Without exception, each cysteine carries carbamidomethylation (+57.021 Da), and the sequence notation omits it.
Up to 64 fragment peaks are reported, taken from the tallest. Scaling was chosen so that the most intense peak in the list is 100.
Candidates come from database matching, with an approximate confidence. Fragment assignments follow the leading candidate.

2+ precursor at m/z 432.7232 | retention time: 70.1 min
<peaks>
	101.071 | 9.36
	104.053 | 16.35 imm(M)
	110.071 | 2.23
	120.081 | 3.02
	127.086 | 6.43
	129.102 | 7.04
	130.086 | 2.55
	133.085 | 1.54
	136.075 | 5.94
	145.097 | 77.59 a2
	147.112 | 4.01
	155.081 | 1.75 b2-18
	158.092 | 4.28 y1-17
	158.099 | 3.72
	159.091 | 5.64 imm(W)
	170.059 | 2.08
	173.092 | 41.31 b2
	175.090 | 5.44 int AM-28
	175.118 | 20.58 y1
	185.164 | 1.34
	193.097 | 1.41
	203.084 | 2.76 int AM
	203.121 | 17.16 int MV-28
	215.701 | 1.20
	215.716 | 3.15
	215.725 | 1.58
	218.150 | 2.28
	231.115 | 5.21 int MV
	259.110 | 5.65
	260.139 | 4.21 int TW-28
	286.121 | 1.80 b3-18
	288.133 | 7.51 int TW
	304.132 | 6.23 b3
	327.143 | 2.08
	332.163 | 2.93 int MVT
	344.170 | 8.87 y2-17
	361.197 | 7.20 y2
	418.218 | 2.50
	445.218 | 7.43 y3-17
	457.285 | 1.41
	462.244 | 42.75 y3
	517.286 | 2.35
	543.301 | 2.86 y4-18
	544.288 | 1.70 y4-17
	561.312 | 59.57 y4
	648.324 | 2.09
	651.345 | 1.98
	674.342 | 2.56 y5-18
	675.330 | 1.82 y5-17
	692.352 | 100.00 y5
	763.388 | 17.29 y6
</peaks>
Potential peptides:
- TAMVTWR [firm]
Modifications: none; Molecular formula: C38H61N11O10S; Calculated mass: 863.4324 Da; Matched intensity: 86%; Bonds covered: 6 of 6; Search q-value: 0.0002; Precursor neutral mass: 863.432 Da; Stretches of unproven order: none

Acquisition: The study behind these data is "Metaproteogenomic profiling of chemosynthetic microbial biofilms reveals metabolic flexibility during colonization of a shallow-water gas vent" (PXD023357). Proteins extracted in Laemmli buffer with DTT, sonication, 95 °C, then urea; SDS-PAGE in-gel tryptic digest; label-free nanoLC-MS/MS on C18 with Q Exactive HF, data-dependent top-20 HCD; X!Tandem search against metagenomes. Conditions of this sample: organism: microbial mat metagenome (Epsilon- and Gammaproteobacteria); material: filamentous microbial biofilm; setting: shallow-water marine gas vent, about 3 m depth; extract: total protein, Laemmli buffer and urea, in-gel trypsin digest; method: label-free nanoLC-MS/MS, C18, Q Exactive HF, data-dependent acquisition. Digestion protease: trypsin.